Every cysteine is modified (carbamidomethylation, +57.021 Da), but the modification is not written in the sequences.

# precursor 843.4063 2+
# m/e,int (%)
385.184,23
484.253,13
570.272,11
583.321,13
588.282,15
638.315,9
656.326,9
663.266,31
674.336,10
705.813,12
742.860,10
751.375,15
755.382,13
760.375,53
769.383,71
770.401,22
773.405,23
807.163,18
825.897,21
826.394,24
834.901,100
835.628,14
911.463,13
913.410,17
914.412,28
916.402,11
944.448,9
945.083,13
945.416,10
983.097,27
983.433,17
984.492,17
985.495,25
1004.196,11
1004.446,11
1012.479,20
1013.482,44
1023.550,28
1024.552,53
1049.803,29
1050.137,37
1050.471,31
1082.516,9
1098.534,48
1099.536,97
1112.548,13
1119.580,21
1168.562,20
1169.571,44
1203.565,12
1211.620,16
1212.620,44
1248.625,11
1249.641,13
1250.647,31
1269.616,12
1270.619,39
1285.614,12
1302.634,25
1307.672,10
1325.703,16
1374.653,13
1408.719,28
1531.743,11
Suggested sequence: TTDVTGVVHLPEGTEM
Conf.: probable, 90%
Modified residues: none | Chemical formula: C71H116N18O27S | Theoretical neutral mass: 1684.7978 Da | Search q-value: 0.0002 | Observed mass: 1684.798 Da | Peptide ends: one end was not made by the enzyme
Identified fragments:
663.27	y6
913.41	y8
1012.48	y9
1168.56	y11
1269.62	y12
674.34	b7
773.41	b8
1023.55	b10
1249.64	b12
656.33	b7-H2O
834.90	p-NH3 2+

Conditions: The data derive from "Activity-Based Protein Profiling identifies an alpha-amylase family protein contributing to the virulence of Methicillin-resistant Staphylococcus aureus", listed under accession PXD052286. Sampled organism(s): Staphylococcus aureus. Conditions of this sample: strain: USA300 JE2; material: cells; medium: tryptic soy agar with 100 mM MgCl2; time: 24 h growth; extract: streptavidin enrichment of probe-labelled proteins. The sample was digested using trypsin. Which instrument and fragmentation? LTQ Orbitrap and CID.